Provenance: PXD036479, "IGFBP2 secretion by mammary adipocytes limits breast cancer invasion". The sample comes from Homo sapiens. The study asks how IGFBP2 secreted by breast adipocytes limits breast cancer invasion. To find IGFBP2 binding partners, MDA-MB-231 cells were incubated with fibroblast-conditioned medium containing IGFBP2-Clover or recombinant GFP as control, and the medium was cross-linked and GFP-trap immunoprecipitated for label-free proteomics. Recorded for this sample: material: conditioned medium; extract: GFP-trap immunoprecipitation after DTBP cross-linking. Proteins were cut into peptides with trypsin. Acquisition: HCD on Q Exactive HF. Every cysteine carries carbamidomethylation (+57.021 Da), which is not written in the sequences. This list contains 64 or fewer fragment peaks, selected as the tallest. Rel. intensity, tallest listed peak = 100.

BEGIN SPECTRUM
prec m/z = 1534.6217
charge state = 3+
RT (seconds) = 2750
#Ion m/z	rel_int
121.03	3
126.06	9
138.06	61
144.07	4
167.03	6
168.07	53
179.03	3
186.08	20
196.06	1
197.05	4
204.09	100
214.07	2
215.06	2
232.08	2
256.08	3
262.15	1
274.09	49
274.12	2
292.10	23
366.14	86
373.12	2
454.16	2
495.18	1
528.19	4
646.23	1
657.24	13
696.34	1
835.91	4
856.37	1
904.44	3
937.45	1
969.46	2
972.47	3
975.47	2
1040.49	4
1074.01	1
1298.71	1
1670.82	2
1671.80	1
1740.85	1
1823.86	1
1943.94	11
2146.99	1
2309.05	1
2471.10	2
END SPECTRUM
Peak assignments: 262.15 -> y2 +SR, 274.12 -> b2 +LC, 646.23 -> b5 +PDC, 856.37 -> b7 +PL, 969.46 -> b8 +L, 1040.49 -> b9 +A, 138.06 -> oxonium HexNAc fragment, 144.07 -> oxonium HexNAc fragment, 168.07 -> oxonium HexNAc-2H2O, 186.08 -> oxonium HexNAc-H2O, 204.09 -> oxonium HexNAc, 274.09 -> oxonium NeuAc-H2O, 292.10 -> oxonium NeuAc, 366.14 -> oxonium HexHexNAc, 528.19 -> oxonium Hex2HexNAc, 657.24 -> oxonium HexHexNAcNeuAc, 972.47 -> Y1^2, 1074.01 -> Y2^2, 1740.85 -> Y0, 1943.94 -> Y1, 2146.99 -> Y2, 2309.05 -> Y3, 2471.10 -> Y4, 373.12 -> int. CPD, 696.34 -> int. PDCPLL
Putative IDs:
- LCPDCPLLAPLN(HexNAc5Hex6NeuAc3)DSR, fairly confident, 90%
Elemental formula: C182H297N29O103S2 | Calculated mass: 4600.8335 Da | Backbone bonds with an ion: 6 of 14 | Protein: Alpha-2-HS-glycoprotein (AHSG, P12763) | Residues: 145-159 | Organism: Bos taurus | Measured neutral mass: 4600.843 Da | Residues the ladder does not order: L1-C2, P3-C5, P6-L7, P10-D13, S14-R15